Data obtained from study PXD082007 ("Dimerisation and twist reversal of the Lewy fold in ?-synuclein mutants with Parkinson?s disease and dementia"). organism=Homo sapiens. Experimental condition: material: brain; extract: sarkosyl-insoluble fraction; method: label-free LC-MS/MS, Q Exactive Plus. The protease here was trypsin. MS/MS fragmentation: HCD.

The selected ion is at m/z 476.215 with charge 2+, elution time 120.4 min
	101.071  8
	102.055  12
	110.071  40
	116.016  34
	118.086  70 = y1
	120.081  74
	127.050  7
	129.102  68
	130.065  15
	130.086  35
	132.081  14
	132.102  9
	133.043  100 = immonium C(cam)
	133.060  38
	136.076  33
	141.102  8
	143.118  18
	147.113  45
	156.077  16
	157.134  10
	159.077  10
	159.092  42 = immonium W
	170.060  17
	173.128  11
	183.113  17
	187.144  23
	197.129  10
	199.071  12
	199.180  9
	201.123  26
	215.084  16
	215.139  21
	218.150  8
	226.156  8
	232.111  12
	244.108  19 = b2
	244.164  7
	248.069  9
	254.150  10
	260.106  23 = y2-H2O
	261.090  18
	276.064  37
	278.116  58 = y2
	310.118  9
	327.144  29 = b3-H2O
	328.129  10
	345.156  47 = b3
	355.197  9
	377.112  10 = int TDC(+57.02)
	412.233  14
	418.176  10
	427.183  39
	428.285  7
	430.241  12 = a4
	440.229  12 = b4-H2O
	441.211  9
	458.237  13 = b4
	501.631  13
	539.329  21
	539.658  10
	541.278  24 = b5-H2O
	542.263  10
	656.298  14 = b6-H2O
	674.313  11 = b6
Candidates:
* WGTLTDC(+57.02)V (high, 99%)
Modified residues: carbamidomethylation on C7
Chemical formula: C41H62N10O14S
Intensity explained: 34%
Bond coverage: 5 of 7
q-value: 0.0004
Neutral mass: 950.415 Da
Termini: one end was not made by the enzyme